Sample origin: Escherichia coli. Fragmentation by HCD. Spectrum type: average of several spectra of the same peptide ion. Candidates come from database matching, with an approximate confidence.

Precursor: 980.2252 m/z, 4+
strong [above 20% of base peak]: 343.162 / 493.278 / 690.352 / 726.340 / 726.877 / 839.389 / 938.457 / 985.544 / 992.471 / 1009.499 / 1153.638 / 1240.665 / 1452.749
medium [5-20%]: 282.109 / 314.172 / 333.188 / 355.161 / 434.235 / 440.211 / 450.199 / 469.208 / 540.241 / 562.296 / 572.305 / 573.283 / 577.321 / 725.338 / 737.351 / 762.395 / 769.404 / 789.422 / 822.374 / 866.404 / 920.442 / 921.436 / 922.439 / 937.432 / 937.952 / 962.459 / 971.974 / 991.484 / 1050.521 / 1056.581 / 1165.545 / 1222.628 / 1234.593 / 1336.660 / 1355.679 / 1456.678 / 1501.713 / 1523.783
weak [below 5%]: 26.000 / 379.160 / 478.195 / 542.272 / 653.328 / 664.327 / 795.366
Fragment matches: 333.188 = y3 | 434.235 = y4 | 562.296 = y5 | 690.352 = y6 | 789.422 = y7 | 985.544 = y9 | 493.278 = y9(2+) | 1056.581 = y10 | 1153.638 = y11 | 577.321 = y11(2+) | 1240.665 = y12 | 1355.679 = y13 | 1452.749 = y14 | 726.877 = y14(2+) | 1523.783 = y15 | 762.395 = y15(2+) | 839.389 = b8 | 938.457 = b9 | 1009.499 = b10 | 920.442 = b9-H2O | 921.436 = b9-NH3 | 991.484 = b10-H2O | 992.471 = b10-NH3 | 343.162 = int. ENV | 355.161 = int. PEQ | 440.211 = int. PENV
Potential peptides:
1. PVSTNPENVAPQTPEQN(+0.98)AIADGYAPDSPAPVVQQTSAR: 0.90
Modifications: deamidation on N17; Molecular formula: C167H261N47O62; Monoisotopic mass: 3916.8715 Da; Intensity explained: 72%; Bonds covered: 15 of 37; Protein: Outer membrane protein TolC (tolC, P02930); Position in protein: 444-481; Residues the ladder does not order: P1-N8, P11-Y23, P30-V31, S36-R38